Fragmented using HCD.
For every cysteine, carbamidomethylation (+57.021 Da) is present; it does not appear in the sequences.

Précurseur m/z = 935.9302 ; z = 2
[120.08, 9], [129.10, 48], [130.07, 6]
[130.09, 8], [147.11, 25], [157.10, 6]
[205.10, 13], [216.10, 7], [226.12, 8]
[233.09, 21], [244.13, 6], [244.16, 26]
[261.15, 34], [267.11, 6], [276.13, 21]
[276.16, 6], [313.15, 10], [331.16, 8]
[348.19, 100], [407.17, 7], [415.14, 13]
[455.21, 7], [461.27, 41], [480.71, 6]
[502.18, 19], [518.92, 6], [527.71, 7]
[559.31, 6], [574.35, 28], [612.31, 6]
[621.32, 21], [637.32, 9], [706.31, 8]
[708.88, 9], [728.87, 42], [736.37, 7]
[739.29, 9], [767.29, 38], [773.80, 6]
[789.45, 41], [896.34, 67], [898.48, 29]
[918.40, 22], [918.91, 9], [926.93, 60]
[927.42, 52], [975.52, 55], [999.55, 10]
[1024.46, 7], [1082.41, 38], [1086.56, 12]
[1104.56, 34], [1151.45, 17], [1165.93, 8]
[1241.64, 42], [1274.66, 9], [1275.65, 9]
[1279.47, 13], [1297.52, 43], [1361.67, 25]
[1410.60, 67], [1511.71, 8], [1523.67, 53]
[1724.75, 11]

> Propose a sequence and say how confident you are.
[Gln->pyro-Glu]-QTSDSQHEWSQLLSNK, probability 99%

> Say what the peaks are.
348.19	y3
896.34	b8
1410.60	b12
926.93	p-H2O++
975.52	y8
1523.67	b13
927.42	p-NH3++
129.10	y1-H2O
1297.52	b11
1241.64	y10
728.87	y12++
461.27	y4
789.45	y7
767.29	b7
1082.41	b9
1104.56	y9
261.15	y2
574.35	y5
147.11	y1
621.32	y10++
502.18	b5
1151.45	b10-H2O
415.14	b4
1086.56	y9-H2O
1724.75	b15
130.09	y1-NH3
331.16	y3-NH3
216.10	internal SQ
244.13	y2-NH3
612.31	y10-H2O++

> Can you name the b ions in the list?
b4, b5, b7, b8, b9, b11, b12, b13 and b15.

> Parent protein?
Kinesin-like protein KIF6 (KIF6, Q6ZMV9), residues 711 to 726.

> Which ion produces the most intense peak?
The signal at m/z 348.19 corresponds to y3, namely the last 3 residues (SNK), charge 1+.

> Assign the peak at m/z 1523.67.
Peak at m/z 1523.67, assigned b13: the first 13 residues (QTSDSQHEWSQLL), charge 1+.